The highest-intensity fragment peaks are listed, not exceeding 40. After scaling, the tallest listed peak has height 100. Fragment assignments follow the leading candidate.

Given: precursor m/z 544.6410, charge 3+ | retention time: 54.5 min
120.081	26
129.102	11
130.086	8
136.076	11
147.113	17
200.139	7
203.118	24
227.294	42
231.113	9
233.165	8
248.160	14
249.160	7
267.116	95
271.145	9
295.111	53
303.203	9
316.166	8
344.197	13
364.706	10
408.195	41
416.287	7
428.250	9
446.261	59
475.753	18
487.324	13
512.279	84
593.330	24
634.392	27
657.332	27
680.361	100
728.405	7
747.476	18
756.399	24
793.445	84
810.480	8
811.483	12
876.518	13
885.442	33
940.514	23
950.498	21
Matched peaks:
Imm-F	120.081
y1-H2O+	129.102
y1-NH3+	130.086
y1+	147.113
a2+	200.139
y3+	303.203
y4+	416.287
y5+	487.324
y6+	634.392
b6+	657.332
a7+	728.405
y7+	747.476
b7+	756.399
y8+	876.518
b8+	885.442
Top candidate: NLRESGVELFAIGVK
P(correct): 99%
Modifications: none; Chemical formula: C73H122N20O22; Calculated monoisotopic mass: 1630.9043 Da; Share of listed intensity explained: 24%; Backbone bonds with an ion: 8 of 14; Neutral mass: 1630.901 Da; Order not fixed by the main ion series: N1-G6, G13-V14
Further peaks fit a co-eluting peptide: M[Oxidation]FLSFPTTK (2+, m/z 544.28): y2+ 248.160, b2+ 295.111, b3+ 408.195, y4+ 446.261, y5+ 593.330, y6+ 680.361, y7+ 793.445, y8+ 940.514

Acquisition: The sample is from Homo sapiens. Protein cleavage by trypsin. Tandem mass spectra were obtained on Orbitrap Exploris 480 by means of HCD fragmentation.